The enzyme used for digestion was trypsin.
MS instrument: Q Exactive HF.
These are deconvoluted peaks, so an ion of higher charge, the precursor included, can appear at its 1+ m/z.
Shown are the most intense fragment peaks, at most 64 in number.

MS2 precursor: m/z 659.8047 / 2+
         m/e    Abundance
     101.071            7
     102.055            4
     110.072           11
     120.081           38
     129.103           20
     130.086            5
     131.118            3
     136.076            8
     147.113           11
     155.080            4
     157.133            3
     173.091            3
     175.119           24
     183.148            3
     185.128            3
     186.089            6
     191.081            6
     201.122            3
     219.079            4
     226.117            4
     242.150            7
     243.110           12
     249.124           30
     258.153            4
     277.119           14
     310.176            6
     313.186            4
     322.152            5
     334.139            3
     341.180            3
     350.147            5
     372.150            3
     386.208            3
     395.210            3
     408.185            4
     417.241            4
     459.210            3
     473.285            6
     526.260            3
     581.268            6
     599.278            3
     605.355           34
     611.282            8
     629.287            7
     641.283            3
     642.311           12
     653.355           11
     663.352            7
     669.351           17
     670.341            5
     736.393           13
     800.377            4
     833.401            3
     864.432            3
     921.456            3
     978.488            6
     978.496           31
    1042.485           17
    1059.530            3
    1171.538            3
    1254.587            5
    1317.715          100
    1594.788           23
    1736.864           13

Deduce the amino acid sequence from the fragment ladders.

Given a precursor m/z of 659.8047 and a charge of 2+, the neutral mass equals 1317.595 Da.

The y ions, taken from the C-terminus, build up from water plus a proton (19.018):
y1 175.119: +156.101 = R
y2 322.152: +147.033 = M(+15.99)
y3 459.210: +137.058 = H
y5 669.351: +210.141 = perhaps L/I + P (order unknown)
y6 800.377: +131.026 = M
y ion 1042.485: +242.108 = perhaps E + L/I, or N + Q (order unknown)
y ion 1171.538: +129.053 = E
Last y -> MH+ (whole peptide): 147.06 = F

Beginning at a proton (1.007), read the b ions from the N-terminus:
b2 277.119: +276.112 = perhaps E + F (order unknown)
b3 334.139: +57.020 = G

Joining the ladders at b 334.139 and y 800.377: 185.09 = perhaps A + N, or G + Q (order unknown)

Together the steps give FEG{185.09}M{210.141}HM(+15.99)R, with each open stretch written as its mass.

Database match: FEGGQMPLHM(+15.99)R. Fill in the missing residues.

Gap 185.09 -> GQ (185.080)
Gap 210.141 -> PL (210.137)
Whole peptide: calculated 1317.596 Da, measured 1317.595.

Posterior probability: 98%
Annotated peaks: 120.081 [imm F] | 605.355 [y5-CH4SO] | 978.496 [y9-CH4SO] | 249.124 [a2] | 175.119 [y1] | 1042.485 [y9] | 669.351 [y5] | 277.119 [b2] | 736.393 [y6-CH4SO] | 243.110 [internal GGQ] | 110.072 [imm H] | 101.071 [imm Q] | 322.152 [y2] | 102.055 [imm E] | 258.153 [y2-CH4SO] | 800.377 [y6] | 372.150 [internal EGGQ] | 1171.538 [y10] | 334.139 [b3] | 459.210 [y3]